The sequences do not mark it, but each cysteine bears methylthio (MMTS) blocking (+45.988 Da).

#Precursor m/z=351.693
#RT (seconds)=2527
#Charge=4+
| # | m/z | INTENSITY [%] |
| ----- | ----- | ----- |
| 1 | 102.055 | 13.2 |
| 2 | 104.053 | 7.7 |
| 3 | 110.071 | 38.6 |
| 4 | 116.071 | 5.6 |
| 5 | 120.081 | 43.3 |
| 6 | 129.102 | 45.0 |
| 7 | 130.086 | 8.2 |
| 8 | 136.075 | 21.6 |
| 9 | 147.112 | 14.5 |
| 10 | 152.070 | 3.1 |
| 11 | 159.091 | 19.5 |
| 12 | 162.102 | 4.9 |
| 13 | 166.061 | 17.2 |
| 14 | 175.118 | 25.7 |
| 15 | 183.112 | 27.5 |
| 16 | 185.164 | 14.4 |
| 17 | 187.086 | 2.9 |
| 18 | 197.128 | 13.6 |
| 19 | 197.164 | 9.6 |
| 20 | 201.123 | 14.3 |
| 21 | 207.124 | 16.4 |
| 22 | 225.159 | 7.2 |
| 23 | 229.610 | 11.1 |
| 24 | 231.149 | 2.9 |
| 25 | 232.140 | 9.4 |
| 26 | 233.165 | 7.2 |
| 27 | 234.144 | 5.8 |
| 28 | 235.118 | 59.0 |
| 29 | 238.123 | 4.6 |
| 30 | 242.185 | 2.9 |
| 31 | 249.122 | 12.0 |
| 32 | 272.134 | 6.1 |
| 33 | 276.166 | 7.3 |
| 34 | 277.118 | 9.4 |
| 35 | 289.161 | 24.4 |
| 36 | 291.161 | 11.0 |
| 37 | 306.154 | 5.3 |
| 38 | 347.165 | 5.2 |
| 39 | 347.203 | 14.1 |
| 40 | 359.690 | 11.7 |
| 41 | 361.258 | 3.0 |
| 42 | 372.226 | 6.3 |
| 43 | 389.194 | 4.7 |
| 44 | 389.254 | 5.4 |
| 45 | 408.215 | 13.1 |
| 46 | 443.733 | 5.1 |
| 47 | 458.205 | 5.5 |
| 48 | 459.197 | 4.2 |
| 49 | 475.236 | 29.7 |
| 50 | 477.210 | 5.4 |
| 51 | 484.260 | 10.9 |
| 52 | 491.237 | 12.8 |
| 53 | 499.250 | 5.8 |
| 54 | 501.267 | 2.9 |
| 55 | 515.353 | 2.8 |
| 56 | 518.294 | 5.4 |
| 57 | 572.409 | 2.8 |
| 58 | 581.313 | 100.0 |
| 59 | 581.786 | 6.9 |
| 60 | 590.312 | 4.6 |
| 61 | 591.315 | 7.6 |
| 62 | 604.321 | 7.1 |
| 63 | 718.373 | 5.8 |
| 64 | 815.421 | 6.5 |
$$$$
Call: KIFEAPHPHATR, almost certain
Mods: none | Explained intensity: 42% | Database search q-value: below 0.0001 | Order not fixed by the main ion series: K1-I2
Assigned peaks:
175.118  y1
276.166  y2
347.203  y3
484.260  y4
581.313  y5
291.161  y5 2+
718.373  y6
359.690  y6 2+
815.421  y7
408.215  y7 2+
443.733  y8 2+
581.786  y10 2+
242.185  b2
389.254  b3
518.294  b4
499.250  y9-H2O 2+
225.159  b2-NH3
372.226  b3-NH3
501.267  b4-NH3
361.258  a3
306.154  APH internal
102.055  E immonium
110.071  H immonium
120.081  F immonium

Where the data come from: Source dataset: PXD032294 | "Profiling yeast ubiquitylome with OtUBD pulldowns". The biological source of the sample is Saccharomyces cerevisiae. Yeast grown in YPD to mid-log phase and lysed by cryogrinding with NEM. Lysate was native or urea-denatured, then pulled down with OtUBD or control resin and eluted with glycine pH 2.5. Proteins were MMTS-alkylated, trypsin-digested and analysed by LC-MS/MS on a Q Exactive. Proteolysis: trypsin. The peptides were measured on Q Exactive.